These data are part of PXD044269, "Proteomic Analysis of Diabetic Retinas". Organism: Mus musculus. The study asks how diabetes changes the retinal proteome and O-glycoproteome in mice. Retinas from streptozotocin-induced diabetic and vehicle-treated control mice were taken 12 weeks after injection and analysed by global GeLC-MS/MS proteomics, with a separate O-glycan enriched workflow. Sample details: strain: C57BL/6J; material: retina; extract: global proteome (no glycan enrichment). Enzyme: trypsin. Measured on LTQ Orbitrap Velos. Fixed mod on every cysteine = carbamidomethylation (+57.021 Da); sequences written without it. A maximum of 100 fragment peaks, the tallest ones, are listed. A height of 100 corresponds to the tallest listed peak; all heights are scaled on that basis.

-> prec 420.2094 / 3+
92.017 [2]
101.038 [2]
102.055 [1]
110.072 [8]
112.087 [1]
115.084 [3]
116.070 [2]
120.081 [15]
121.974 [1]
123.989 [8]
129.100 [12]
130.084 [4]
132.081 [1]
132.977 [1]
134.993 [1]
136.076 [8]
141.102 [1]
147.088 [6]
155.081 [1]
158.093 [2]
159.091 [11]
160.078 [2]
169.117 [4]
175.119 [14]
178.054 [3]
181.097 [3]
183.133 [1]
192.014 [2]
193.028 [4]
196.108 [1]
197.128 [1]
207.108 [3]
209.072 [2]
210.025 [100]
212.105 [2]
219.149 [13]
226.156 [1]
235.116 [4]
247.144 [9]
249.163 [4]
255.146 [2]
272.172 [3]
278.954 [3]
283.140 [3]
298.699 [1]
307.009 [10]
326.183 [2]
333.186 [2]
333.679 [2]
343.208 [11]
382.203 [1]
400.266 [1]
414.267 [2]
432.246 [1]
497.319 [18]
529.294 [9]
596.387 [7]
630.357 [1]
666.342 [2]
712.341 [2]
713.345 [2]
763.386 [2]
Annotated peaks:
ion	m/z
y(1)	175.119
y(3)	343.208
y(4)	529.294
y(5)	666.342
y(5)²⁺	333.679
y(6)	763.386
y(6)²⁺	382.203
y(1)-NH3	158.093
y(3)-NH3	326.183
Imm-H	110.072
Imm-R-NH3	112.087
Imm-Y	136.076
Imm-W	159.091
Possible identities: {"M(ox)KGYPHWPAR": 0.98}
Mods: oxidation on M1 | Theoretical neutral mass: 1257.6077 Da | Precursor mass error: -1.1 ppm | Intensity explained: 21% | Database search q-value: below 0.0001 | Residues the ladder does not order: M1-Y4, P8-A9